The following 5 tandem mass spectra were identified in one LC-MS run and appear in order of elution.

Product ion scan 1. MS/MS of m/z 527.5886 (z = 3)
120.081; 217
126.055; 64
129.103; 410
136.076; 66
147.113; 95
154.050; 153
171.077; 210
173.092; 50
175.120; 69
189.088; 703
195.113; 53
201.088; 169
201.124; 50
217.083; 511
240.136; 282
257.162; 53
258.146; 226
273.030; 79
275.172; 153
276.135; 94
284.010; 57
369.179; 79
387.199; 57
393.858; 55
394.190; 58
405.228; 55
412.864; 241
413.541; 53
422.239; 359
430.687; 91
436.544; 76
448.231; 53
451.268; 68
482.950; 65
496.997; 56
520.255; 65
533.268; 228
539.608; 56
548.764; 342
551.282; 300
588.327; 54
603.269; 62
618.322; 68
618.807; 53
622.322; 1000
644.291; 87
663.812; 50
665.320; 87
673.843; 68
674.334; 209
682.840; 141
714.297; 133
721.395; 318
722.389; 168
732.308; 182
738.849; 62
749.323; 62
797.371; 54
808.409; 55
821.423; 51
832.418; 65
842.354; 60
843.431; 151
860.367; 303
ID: SEEKEEQVAEFQK, probability 0.99
Share of listed intensity explained: 65% | Bonds covered: 10 of 12
Explained peaks: 147.113 -> y1+, 275.172 -> y2+, 422.239 -> y3+, 551.282 -> y4+, 622.322 -> y5+, 721.395 -> y6+, 618.322 -> y10++, 682.840 -> y11++, 217.083 -> b2+, 603.269 -> b5+, 732.308 -> b6+, 860.367 -> b7+, 430.687 -> b7++, 129.103 -> y1-H2O+, 257.162 -> y2-H2O+, 258.146 -> y2-NH3+, 533.268 -> y4-H2O+, 832.418 -> y7-NH3+, 674.334 -> y11-NH3++, 738.849 -> y12-NH3++, 714.297 -> b6-H2O+, 842.354 -> b7-H2O+, 189.088 -> a2+, 173.092 -> internal AE-CO, 201.088 -> internal AE, 276.135 -> internal FQ, 120.081 -> F immonium

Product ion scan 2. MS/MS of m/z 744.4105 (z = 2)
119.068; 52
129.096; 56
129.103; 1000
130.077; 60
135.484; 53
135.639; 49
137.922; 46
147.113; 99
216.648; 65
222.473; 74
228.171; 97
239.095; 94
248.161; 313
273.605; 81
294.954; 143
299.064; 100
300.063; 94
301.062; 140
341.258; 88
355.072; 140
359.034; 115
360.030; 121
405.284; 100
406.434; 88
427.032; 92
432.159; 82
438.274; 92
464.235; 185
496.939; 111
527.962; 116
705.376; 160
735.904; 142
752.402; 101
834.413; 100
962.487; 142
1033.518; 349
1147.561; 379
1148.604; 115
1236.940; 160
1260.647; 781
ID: KVLNAQELQSETK, probability 0.99
Share of listed intensity explained: 58% | Bonds covered: 8 of 12
Explained peaks: 147.113 -> y1+, 248.161 -> y2+, 464.235 -> y4+, 705.376 -> y6+, 962.487 -> y8+, 1033.518 -> y9+, 1147.561 -> y10+, 1260.647 -> y11+, 228.171 -> b2+, 341.258 -> b3+, 129.103 -> y1-H2O+, 438.274 -> b4-NH3+

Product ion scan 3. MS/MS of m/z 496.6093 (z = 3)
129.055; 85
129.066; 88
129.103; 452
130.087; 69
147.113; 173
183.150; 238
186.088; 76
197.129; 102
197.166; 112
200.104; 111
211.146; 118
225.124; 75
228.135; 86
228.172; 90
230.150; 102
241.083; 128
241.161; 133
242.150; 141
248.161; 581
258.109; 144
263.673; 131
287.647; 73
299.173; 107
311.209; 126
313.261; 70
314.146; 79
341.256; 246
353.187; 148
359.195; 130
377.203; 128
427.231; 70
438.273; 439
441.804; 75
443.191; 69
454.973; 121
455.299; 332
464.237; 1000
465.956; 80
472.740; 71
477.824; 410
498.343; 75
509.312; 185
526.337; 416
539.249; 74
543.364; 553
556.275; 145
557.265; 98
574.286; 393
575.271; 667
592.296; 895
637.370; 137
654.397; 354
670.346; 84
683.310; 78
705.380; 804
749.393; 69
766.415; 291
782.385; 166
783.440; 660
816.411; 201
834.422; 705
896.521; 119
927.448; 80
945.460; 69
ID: KVLNAQELQSETK, probability 0.99
Share of listed intensity explained: 77% | Bonds covered: 11 of 12
Explained peaks: 147.113 -> y1+, 248.161 -> y2+, 377.203 -> y3+, 464.237 -> y4+, 592.296 -> y5+, 705.380 -> y6+, 834.422 -> y7+, 574.286 -> y10++, 228.172 -> b2+, 341.256 -> b3+, 455.299 -> b4+, 526.337 -> b5+, 263.673 -> b5++, 654.397 -> b6+, 783.440 -> b7+, 896.521 -> b8+, 129.103 -> y1-H2O+, 130.087 -> y1-NH3+, 230.150 -> y2-H2O+, 359.195 -> y3-H2O+, 575.271 -> y5-NH3+, 287.647 -> y5-H2O++, 816.411 -> y7-H2O+, 945.460 -> y8-NH3+, 472.740 -> y8-H2O++, 211.146 -> b2-NH3+, 438.273 -> b4-NH3+, 509.312 -> b5-NH3+, 637.370 -> b6-NH3+, 766.415 -> b7-NH3+, 313.261 -> a3+, 498.343 -> a5+, 186.088 -> internal NA, 200.104 -> internal AQ, 228.135 -> internal LN, 242.150 -> internal LQ, 258.109 -> internal QE, 299.173 -> internal LNA, 314.146 -> internal NAQ, 427.231 -> internal LNAQ, 443.191 -> internal NAQE

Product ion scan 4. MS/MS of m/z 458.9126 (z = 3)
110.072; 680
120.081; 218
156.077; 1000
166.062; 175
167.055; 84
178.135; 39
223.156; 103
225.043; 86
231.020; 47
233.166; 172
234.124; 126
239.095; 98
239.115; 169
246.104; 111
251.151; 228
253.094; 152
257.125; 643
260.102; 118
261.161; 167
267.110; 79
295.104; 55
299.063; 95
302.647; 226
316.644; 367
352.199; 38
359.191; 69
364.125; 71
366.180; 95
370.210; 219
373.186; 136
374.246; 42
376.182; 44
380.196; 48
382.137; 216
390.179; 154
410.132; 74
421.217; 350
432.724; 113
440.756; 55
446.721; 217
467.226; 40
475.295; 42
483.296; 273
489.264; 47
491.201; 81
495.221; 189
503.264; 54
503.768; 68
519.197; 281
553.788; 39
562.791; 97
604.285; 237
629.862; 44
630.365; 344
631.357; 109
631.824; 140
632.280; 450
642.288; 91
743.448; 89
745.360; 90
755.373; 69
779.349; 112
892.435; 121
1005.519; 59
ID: IHDEHLFIITH, probability 0.99
Share of listed intensity explained: 77% | Bonds covered: 10 of 10
Explained peaks: 156.077 -> y1+, 257.125 -> y2+, 370.210 -> y3+, 483.296 -> y4+, 630.365 -> y5+, 743.448 -> y6+, 440.756 -> y7++, 562.791 -> y9++, 421.217 -> y10+++, 251.151 -> b2+, 366.180 -> b3+, 495.221 -> b4+, 632.280 -> b5+, 316.644 -> b5++, 745.360 -> b6+, 373.186 -> b6++, 892.435 -> b7+, 446.721 -> b7++, 1005.519 -> b8+, 503.264 -> b8++, 239.115 -> y2-H2O+, 352.199 -> y3-H2O+, 553.788 -> y9-H2O++, 223.156 -> a2+, 467.226 -> a4+, 604.285 -> a5+, 233.166 -> internal LF-CO, 253.094 -> internal HD, 261.161 -> internal LF, 267.110 -> internal EH, 364.125 -> internal HDE-H2O, 374.246 -> internal LFI, 380.196 -> internal EHL, 382.137 -> internal HDE, 475.295 -> internal FIIT, 519.197 -> internal HDEH, 110.072 -> H immonium, 120.081 -> F immonium, 503.768 -> b8++ isotope

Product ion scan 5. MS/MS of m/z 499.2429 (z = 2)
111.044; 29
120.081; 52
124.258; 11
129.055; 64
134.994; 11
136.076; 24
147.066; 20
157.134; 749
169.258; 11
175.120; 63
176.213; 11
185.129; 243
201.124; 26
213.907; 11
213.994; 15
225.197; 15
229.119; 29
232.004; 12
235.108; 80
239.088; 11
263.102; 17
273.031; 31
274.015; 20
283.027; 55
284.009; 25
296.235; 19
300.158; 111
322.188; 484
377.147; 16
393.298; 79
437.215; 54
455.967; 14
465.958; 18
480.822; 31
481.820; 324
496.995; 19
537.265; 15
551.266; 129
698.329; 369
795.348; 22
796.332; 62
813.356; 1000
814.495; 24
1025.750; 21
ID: ALDFNDFR, probability 0.99
Share of listed intensity explained: 76% | Bonds covered: 5 of 7
Explained peaks: 175.120 -> y1+, 322.188 -> y2+, 437.215 -> y3+, 698.329 -> y5+, 813.356 -> y6+, 185.129 -> b2+, 300.158 -> b3+, 795.348 -> y6-H2O+, 796.332 -> y6-NH3+, 157.134 -> a2+, 201.124 -> internal LD-CO, 229.119 -> internal LD, 235.108 -> internal DF-CO, 263.102 -> internal DF, 377.147 -> internal DFN, 120.081 -> F immonium

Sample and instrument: The sample material stems from Homo sapiens. How were the ions fragmented? By HCD.